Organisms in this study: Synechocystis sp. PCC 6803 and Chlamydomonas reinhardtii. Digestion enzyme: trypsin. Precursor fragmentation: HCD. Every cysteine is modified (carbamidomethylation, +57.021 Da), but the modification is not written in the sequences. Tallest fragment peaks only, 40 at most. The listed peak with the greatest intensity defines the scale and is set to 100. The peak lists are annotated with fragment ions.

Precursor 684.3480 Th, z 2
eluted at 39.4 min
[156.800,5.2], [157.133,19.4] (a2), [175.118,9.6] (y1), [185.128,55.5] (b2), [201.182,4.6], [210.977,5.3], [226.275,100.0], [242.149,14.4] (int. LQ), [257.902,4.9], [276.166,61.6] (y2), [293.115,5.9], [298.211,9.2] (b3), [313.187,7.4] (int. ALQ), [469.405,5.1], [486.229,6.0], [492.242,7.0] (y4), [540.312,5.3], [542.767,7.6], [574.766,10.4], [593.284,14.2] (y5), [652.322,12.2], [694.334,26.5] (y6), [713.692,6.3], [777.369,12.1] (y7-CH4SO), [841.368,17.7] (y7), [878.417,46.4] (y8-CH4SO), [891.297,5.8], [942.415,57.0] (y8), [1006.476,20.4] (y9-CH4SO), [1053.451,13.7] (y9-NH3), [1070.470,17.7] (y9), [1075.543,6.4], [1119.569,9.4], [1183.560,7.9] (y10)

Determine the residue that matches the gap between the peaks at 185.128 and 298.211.
For a gap of 113.083, the match is leucine or isoleucine (L/I), with residue mass 113.084.

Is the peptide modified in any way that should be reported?
The answer is yes: oxidation on M6.

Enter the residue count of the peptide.
Its length is 12 residues.

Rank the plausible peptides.
IALQTM[+15.9949]TTTDTR (confidence 0.99)

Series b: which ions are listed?
b2 and b3.

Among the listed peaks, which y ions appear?
y1, y2, y4, y5, y6, y7, y8, y9 and y10.

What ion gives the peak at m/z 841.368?
That peak, m/z 841.368, is y7: the last 7 residues (MTTTDTR), charge 1+.